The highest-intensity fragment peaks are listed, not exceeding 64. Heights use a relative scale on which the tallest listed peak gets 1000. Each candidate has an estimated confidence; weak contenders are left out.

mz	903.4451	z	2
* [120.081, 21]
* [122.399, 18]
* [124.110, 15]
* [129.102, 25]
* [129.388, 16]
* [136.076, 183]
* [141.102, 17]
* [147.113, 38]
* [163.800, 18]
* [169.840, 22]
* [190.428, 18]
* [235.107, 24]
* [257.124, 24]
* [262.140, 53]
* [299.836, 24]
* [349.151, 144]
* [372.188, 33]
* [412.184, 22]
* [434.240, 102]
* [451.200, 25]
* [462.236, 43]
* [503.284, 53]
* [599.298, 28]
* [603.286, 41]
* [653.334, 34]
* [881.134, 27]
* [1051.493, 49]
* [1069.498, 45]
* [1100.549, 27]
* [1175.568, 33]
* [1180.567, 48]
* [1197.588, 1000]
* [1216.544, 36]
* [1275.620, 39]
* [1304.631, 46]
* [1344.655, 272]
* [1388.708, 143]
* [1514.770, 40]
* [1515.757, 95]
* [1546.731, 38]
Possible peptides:
* GAYGLFPANYVQLQDK, carrying a sodium ion in place of a proton (+21.982 Da) at an undetermined site (fairly high)
Explained peaks:
120.081 imm F
129.102 y1-18
136.076 imm Y
147.113 y1
235.107 internal AY
349.151 b4
412.184 y3
434.240 a5
462.236 b5
599.298 y10^2
653.334 y5
1100.549 y9
1180.567 y10-17
1197.588 y10
1344.655 y11
1514.770 y13

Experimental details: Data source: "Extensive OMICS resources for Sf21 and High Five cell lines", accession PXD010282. The study covers Spodoptera frugiperda and Trichoplusia ni. Recorded for this sample: strain: High Five; material: cells; extract: tryptic peptides, high pH reversed-phase prefractionated; method: MaxQuant Andromeda peak list, HCD FTMS. Proteolysis: trypsin. Processing: isotope clusters collapsed and converted to charge 1; other peaks left as measured.